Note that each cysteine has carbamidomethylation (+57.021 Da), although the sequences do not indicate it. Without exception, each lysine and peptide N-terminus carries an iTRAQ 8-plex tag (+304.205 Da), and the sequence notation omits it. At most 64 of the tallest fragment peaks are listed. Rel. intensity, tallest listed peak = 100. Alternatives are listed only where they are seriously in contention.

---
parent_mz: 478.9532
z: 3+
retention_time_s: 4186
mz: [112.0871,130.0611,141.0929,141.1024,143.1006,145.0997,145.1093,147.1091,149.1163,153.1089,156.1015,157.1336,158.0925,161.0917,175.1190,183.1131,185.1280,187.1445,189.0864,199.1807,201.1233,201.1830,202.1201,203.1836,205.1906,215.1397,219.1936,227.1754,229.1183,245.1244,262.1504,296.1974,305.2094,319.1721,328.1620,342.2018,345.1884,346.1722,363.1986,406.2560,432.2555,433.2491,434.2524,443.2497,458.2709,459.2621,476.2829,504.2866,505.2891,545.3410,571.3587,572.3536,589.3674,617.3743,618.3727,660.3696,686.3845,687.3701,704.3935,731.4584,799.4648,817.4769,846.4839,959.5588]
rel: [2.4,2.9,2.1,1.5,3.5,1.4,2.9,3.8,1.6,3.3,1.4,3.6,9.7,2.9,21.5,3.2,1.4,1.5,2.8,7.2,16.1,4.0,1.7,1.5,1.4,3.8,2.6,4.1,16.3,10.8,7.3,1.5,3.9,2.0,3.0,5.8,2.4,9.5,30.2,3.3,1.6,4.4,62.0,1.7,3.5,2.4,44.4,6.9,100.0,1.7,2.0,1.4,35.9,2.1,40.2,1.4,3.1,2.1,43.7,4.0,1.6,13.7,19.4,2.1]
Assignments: 112.0871 = immonium R-NH3, 157.1336 = int(AI-CO), 158.0925 = y1-NH3, 161.0917 = int(TS-CO), 175.1190 = y1, 185.1280 = int(AI), 187.1445 = int(IT-CO), 189.0864 = int(TS), 199.1807 = int(IL-CO), 201.1233 = int(LD-CO), 215.1397 = int(IT), 227.1754 = int(IL), 229.1183 = int(LD), 245.1244 = y2-NH3, 262.1504 = y2, 305.2094 = cleaved tag, 342.2018 = int(ILD), 345.1884 = y3-H2O, 346.1722 = y3-NH3, 363.1986 = y3, 406.2560 = a1, 434.2524 = b1, 443.2497 = int(DIIT), 458.2709 = y4-H2O, 459.2621 = y4-NH3, 476.2829 = y4, 505.2891 = b2, 571.3587 = y5-H2O, 589.3674 = y5, 618.3727 = b3, 686.3845 = y6-H2O, 687.3701 = y6-NH3, 704.3935 = y6, 731.4584 = b4, 799.4648 = y7-H2O, 817.4769 = y7, 846.4839 = b5, 959.5588 = b6
Top candidate: EAILDIITSR
Certainty: near certain, 99%
Also possible: none
Modifications: only the fixed ones
Formula: C56[13C]7H111N16[15N]O20
Theoretical neutral mass: 1433.8396 Da
Mass error: -1.3 ppm
Bonds covered: 9 of 9
Species: Homo sapiens

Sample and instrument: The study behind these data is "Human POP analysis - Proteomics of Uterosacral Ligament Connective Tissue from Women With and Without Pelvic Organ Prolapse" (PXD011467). The biological source of the sample is Homo sapiens. Sample conditions: material: uterosacral ligament connective tissue. Enzyme used for proteolysis: trypsin. The mass spectrometer was Q Exactive.